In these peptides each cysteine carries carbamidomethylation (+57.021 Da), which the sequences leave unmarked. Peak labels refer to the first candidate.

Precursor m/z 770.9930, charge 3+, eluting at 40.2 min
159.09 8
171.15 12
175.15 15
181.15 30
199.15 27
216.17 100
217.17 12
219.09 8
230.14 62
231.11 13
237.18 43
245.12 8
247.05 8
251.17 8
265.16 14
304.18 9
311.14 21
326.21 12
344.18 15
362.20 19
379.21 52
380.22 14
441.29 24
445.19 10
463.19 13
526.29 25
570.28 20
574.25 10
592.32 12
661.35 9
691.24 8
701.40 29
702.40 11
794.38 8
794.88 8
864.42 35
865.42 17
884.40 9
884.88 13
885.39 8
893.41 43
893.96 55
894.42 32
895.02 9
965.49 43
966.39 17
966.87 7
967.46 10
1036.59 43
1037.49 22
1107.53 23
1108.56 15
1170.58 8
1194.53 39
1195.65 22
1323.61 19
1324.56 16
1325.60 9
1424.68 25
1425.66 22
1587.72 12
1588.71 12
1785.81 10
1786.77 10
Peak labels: y1 at 175.15, b2-NH3 at 199.15, b2 at 216.17, y2 at 304.18, b3-NH3 at 362.20, b3 at 379.21, b3 M+1 at 380.22, y3 at 441.29, b4 at 526.29, y4 at 570.28, y5 at 701.40, y5 M+1 at 702.40, y13++ at 794.38, y6 at 864.42, y6 M+1 at 865.42, y15-H2O++ at 884.40, y15++ at 893.41, y7 at 965.49, y7 M+1 at 966.39, y16++ at 966.87, y8 at 1036.59, y8 M+1 at 1037.49, y9 at 1107.53, y9 M+1 at 1108.56, y10 at 1194.53, y10 M+1 at 1195.65, y11 at 1323.61, y11 M+1 at 1324.56, y12 at 1424.68, y12 M+1 at 1425.66, y13 at 1587.72, y13 M+1 at 1588.71, y15 at 1785.81, y15 M+1 at 1786.77
Candidate peptides: {"SQYM[Oxidation]PTYTESAATYMEHER": "99%"}
Formula: C98H143N25O36S2 | Mass error: +0.1 ppm | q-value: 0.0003 | Protein match: BCLAF1 and THRAP3 family member 3 (Bclaf3, A2AG58) | Residues: 109-127 | Taxon: Mus musculus

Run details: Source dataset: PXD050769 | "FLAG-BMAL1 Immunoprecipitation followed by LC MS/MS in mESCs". The biological source of the sample is Mus musculus. The sample: strain: embryonic stem cells; material: nuclear extract; genotype: FLAG-BMAL1 expressing; treatment: anti-FLAG immunoprecipitation; extract: anti-FLAG pull-down, on-bead tryptic digest. Proteolysis: trypsin. Which instrument and fragmentation? LTQ Orbitrap and HCD. Fragments were measured at unit resolution, so match them within 0.5 m/z.